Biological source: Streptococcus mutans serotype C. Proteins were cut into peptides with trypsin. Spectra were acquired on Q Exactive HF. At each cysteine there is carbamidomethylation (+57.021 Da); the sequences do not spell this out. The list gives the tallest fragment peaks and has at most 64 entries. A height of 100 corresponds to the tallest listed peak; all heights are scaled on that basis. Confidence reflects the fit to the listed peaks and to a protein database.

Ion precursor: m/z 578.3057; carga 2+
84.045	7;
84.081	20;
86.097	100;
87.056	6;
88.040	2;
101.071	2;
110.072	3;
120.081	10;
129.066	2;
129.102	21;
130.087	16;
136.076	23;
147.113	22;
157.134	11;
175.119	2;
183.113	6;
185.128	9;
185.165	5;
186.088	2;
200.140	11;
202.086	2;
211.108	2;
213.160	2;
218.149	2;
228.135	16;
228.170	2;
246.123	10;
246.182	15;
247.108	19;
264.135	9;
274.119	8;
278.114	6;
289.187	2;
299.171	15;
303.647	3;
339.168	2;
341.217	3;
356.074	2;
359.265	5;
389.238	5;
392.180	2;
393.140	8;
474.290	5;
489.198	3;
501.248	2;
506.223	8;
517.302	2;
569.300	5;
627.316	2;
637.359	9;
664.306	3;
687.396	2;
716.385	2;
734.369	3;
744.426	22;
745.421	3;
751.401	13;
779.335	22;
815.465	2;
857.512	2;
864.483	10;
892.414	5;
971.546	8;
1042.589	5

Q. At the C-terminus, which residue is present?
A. Lysine, K.

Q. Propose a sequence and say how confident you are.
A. QYLNYDIVK
Chance of being right: 0.99

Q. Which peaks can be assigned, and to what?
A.
86.097	imm. L/I
136.076	imm. Y
779.335	b6-H2O
147.113	y1
129.102	y1-H2O
84.081	imm. K-NH3
228.135	internal LN
130.087	y1-NH3
246.182	y2
751.401	y6
200.140	internal LN-CO
864.483	y7
264.135	a2
637.359	y5
506.223	internal LNYD
274.119	b2-H2O
393.140	internal NYD
84.045	imm. Q-NH3
87.056	imm. N
278.114	internal NY
474.290	y4
569.300	p-H2O(2+)
359.265	y3
892.414	b7-H2O
185.165	internal IV-CO
734.369	y6-NH3
664.306	b5-H2O
101.071	a1
392.180	internal YDI
501.248	b4-H2O
88.040	imm. D
213.160	internal IV
228.170	y2-H2O

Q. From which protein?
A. Phosphoenolpyruvate carboxylase (ppc, Q8DV10), residues 541 to 549.

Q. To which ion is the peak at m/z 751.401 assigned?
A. The identity of the m/z 751.401 peak is y6: the last 6 residues (NYDIVK), charge 1+.

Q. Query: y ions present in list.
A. y1, y2, y3, y4, y5, y6 and y7.